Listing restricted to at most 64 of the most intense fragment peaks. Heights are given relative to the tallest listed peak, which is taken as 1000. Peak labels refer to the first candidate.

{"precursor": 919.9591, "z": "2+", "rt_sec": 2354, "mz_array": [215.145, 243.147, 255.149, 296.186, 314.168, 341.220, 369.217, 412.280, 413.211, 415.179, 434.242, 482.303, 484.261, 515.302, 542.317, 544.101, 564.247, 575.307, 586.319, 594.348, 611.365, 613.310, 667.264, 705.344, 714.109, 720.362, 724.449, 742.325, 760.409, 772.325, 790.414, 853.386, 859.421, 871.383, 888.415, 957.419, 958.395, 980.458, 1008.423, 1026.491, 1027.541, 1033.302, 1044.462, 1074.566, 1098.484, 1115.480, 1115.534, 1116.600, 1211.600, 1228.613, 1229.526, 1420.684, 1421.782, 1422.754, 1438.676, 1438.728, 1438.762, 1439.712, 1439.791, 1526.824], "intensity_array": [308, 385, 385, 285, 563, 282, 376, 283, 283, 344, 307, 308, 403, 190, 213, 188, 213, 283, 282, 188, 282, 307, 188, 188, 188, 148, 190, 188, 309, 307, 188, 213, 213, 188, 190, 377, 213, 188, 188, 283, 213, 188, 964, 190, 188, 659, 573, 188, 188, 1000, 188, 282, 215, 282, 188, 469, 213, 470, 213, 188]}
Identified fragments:
- y2, 255.149
- y4, 413.211
- y5, 484.261
- y6, 613.310
- y7, 742.325
- y9, 957.419
- y10, 1044.462
- y11, 1115.480
- y12, 1228.613
- y14, 1438.728
- b3, 314.168
- b6, 611.365
- b7, 724.449
- y8-NH3, 853.386
- y10-H2O, 1026.491
- y11-NH3, 1098.484
- y12-NH3, 1211.600
- y14-H2O, 1420.684
- y16-NH3²⁺, 790.414
- a2, 215.145
- int(IASP), 369.217
- int(PLLAS), 482.303
- y14 M+1, 1439.712
Proposed sequence: EIASPLLASSQEEAASHV
Reliability: strong
Mods: none | Chemical formula: C78H127N21O30 | Calculated mass: 1837.9058 Da | Error: -1.2 ppm | Backbone bonds with an ion: 11 of 17 | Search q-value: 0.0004 | Neutral mass: 1837.904 Da | Residues the ladder does not order: E1-A3, P5-L6, S10-Q11, A15-S16, H17-V18

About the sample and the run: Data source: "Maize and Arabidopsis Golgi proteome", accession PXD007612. The study's record names Arabidopsis thaliana and Zea mays. Proteins were subjected to digestion with trypsin. MS used: TripleTOF 5600.